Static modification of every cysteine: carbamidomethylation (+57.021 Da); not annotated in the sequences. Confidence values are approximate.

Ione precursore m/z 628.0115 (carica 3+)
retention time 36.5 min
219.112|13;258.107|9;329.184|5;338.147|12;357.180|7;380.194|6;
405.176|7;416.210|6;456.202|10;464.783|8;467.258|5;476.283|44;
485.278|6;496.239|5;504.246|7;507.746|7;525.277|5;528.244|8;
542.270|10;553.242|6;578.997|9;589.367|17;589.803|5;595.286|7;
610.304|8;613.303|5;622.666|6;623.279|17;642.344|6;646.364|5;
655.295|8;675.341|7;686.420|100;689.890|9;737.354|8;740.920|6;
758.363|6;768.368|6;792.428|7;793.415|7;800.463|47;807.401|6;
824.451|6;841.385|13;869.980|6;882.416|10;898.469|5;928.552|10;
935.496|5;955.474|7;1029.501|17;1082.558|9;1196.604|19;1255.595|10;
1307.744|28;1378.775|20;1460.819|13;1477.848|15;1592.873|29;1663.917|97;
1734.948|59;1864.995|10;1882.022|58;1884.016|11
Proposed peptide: FAADVAHEIKNPLTSIR - 99%
Theoretical neutral mass: 1881.0108 Da; Explained intensity: 69%; Bond coverage: 12 of 16; Source protein: histidine kinase (chvG, A0A0H3C4S8); Taxon: Caulobacter vibrioides
Fragment annotation: 219.112 b2 | 258.107 internal AAD | 338.147 internal AHE | 380.194 internal HEI | 405.176 b4 | 464.783 y8 2+ | 476.283 y4 | 504.246 b5 | 589.367 y5 | 589.803 b11-H2O 2+ | 686.420 y6 | 689.890 y12 2+ | 800.463 y7 | 841.385 b8 | 928.552 y8 | 1082.558 b10 | 1196.604 b11 | 1307.744 y11 | 1378.775 y12 | 1460.819 y13-NH3 | 1477.848 y13 | 1592.873 y14 | 1663.917 y15 | 1734.948 y16 | 1882.022 precursor

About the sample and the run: The specimen is from Caulobacter vibrioides NA1000. Sample conditions: strain: NA1000; material: whole cells. The peptides come from proteins digested with trypsin. Data acquired on timsTOF Pro.